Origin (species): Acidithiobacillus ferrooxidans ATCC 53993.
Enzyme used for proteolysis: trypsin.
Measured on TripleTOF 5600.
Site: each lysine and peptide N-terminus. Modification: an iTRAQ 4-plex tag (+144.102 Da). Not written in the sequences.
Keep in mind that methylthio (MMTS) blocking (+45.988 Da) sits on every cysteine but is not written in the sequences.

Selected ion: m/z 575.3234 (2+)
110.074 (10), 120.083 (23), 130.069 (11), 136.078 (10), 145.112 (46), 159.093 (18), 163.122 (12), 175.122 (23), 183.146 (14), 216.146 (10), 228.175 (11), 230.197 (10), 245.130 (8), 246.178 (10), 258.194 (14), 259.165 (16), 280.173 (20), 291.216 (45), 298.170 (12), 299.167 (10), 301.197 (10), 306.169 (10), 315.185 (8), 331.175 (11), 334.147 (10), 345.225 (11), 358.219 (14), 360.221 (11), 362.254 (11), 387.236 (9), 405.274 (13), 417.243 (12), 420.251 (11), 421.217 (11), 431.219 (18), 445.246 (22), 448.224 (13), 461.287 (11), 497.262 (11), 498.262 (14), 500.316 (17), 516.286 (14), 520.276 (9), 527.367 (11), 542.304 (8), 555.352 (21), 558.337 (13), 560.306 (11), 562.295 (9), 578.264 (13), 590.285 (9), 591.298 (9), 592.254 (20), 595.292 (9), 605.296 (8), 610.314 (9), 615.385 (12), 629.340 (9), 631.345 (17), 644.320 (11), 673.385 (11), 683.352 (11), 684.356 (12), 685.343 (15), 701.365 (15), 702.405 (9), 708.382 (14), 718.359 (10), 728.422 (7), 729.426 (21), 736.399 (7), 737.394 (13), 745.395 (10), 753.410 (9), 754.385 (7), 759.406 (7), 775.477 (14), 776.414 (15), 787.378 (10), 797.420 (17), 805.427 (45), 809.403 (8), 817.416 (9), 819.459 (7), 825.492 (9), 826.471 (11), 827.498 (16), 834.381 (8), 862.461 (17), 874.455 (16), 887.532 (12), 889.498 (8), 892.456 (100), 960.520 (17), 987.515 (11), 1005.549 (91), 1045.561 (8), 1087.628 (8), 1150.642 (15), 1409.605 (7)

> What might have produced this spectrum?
{"ISPLFWSR": "very high, 99%"}

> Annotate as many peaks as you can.
120.083 → Imm-F
159.093 → Imm-W
175.122 → y1+
230.197 → a1+
258.194 → b1+
345.225 → b2+
448.224 → y3+
555.352 → b4+
578.264 → y4-NH3+
595.292 → y4+
708.382 → y5+
805.427 → y6+
874.455 → y7-H2O+
892.456 → y7+

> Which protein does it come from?
Cobalamin biosynthesis protein CbiX (DN052_11865, A0A2W1K2S8), residues 67 to 74.

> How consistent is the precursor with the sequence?
m/z (calc) = 575.3305; error = -12.3 ppm.

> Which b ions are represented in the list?
b1, b2 and b4.

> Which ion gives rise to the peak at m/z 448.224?
The ion y3+ gives the peak at m/z 448.224; it corresponds to the last 3 residues (WSR), charge 1+.